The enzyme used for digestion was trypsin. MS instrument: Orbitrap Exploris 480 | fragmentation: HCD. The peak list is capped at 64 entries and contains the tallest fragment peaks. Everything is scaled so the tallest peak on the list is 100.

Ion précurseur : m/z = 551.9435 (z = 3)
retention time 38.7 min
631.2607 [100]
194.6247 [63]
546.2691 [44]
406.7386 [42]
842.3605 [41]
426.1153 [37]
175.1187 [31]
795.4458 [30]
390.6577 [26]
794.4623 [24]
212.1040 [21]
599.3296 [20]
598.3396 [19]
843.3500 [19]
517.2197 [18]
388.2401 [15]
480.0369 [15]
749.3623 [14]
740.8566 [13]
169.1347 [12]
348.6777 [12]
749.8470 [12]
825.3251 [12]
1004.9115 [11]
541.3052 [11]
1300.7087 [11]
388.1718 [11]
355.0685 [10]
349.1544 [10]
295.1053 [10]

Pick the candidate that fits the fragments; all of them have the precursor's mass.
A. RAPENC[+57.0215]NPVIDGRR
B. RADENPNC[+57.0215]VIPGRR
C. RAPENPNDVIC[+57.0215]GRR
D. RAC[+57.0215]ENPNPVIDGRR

Option D: RAC[+57.0215]ENPNPVIDGRR.

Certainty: high
Annotation:
631.2607 b5
194.6247 y3++
546.2691 p-NH3+++
406.7386 y7++
842.3605 b7
175.1187 y1
795.4458 y7-NH3
794.4623 y7-H2O
212.1040 internal-NP
599.3296 y5-NH3
598.3396 y5-H2O
517.2197 b4
388.2401 y3
749.3623 y13++
740.8566 y13-NH3++
825.3251 b7-NH3
388.1718 b3